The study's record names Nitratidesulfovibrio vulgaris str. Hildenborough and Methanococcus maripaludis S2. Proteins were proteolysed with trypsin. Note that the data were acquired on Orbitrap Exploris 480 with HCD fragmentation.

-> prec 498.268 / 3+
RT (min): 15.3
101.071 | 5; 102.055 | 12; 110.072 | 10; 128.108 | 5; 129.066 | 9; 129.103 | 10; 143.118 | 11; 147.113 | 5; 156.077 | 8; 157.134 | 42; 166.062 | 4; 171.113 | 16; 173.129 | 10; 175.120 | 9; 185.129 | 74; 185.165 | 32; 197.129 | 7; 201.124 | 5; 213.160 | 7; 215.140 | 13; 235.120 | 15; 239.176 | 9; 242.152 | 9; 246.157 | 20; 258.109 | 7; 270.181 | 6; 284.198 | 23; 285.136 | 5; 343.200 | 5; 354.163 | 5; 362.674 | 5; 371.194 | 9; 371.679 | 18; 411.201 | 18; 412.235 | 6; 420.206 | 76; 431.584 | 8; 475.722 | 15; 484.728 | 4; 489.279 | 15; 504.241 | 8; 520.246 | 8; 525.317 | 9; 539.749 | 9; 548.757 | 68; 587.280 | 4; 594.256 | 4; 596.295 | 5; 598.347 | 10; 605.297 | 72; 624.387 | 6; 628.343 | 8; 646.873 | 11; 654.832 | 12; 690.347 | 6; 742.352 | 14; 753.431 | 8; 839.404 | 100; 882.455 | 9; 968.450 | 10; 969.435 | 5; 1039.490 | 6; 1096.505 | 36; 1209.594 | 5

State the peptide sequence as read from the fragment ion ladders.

At charge 3+, a precursor m/z of 498.268 gives a neutral mass of 1491.782 Da.

Here is the y series, read from the C-terminus and starting from water plus a proton (19.018):
y1 175.120: +156.102 = R
y2 246.157: +71.037 = A
y4 504.241: +258.084 = perhaps E + E
y5 605.297: +101.056 = T
y6 742.352: +137.055 = H
y7 839.404: +97.052 = P
y8 968.450: +129.046 = E
y9 1039.490: +71.040 = A
y10 1096.505: +57.015 = G
y11 1209.594: +113.089 = L/I
Spacing between the final y ion and MH+: 283.20 = a gap (residues unknown)

b series, read from the N-terminus, starting from a proton (1.007):
b2 185.129: +184.122 = a gap consistent with A + L/I
b3 284.198: +99.069 = V

The steps fix {184.122}VLGAEPHT{258.084}AR, where a mass stands for residues that they leave open. L is written for L/I.

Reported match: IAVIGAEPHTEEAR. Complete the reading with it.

IA weighs 184.121, for the gap of 184.122.
EE weighs 258.085, for the gap of 258.084.
Its calculated mass is 1491.768 Da, and the precursor gives 1491.782.

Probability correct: 99%
Peak labels:
y7+ 839.404
y7++ 420.206
b2+ 185.129
y5+ 605.297
y10++ 548.757
a2+ 157.134
y10+ 1096.505
internal VI-CO 185.165
b3+ 284.198
y2+ 246.157
y6++ 371.679
y7-H2O++ 411.201
internal AV 171.113
internal PH 235.120
y8-H2O++ 475.722
y6+ 742.352
imm. E 102.055
y12++ 654.832
internal AV-CO 143.118
y8+ 968.450
imm. H 110.072
internal IGAE 371.194
internal GA 129.066
internal IGA 242.152
y1+ 175.120
y10-H2O++ 539.749
y9++ 520.246
y4+ 504.241
internal GAE 258.109
internal VI 213.160
y9+ 1039.490
internal VIG 270.181
y13++ 690.347
y6-H2O++ 362.674
y11+ 1209.594
internal GA-CO 101.071
y11-H2O++ 596.295
y8++ 484.728
y5-H2O+ 587.280
internal PHTEE 594.256